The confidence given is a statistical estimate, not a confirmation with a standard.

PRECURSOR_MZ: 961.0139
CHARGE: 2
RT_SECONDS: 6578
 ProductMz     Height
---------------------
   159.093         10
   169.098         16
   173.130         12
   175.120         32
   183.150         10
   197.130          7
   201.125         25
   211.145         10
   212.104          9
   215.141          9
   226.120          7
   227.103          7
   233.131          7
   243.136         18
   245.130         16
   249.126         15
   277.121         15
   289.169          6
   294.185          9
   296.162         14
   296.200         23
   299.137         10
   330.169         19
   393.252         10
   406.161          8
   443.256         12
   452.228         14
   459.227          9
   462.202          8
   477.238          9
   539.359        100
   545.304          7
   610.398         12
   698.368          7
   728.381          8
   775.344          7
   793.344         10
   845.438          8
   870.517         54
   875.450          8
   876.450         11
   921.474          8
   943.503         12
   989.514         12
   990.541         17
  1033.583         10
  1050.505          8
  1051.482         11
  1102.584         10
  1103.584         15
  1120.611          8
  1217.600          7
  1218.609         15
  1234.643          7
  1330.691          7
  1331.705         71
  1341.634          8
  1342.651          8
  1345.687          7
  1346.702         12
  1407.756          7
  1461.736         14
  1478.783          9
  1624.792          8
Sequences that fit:
- LSLEFPNSYPYAPPVVK, 99%
Formula: C93H137N19O25
Monoisotopic mass: 1920.0033 Da
Precursor mass error: +5.2 ppm
Share of listed intensity explained: 59%
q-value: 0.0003
From protein: Ubiquitin-conjugating enzyme E2 C (101740454, A0A8R1WGW9)
Residues: 81-97
Organism: Bombyx mori
Order taken from the database: L1-S2, L3-E4, P10-Y11, P13-K17
Peak labels: int. AP = 169.098, a2 = 173.130, int. PV = 197.130, b2 = 201.125, int. PN = 212.104, int. LE-CO = 215.141, int. LE = 243.136, int. FP = 245.130, int. EF-CO = 249.126, int. EF = 277.121, int. PPV = 294.185, b3-H2O = 296.200, int. PNS = 299.137, int. SLE = 330.169, int. PPVV = 393.252, b4 = 443.256, int. PNSY = 462.202, int. SLEF = 477.238, y5 = 539.359, y6 = 610.398, y8 = 870.517, y9 = 1033.583, y10-NH3 = 1103.584, y10 = 1120.611, y11 = 1234.643, y12 = 1331.705, y13 = 1478.783

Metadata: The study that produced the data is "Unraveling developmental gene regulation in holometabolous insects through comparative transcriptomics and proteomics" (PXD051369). The analysed material came from Bombyx mori. Conditions of this sample: material: whole animal; time: egg, freshly laid (white); stage: egg. Proteolysis: trypsin. Spectra were recorded on Orbitrap Exploris 480 using HCD fragmentation.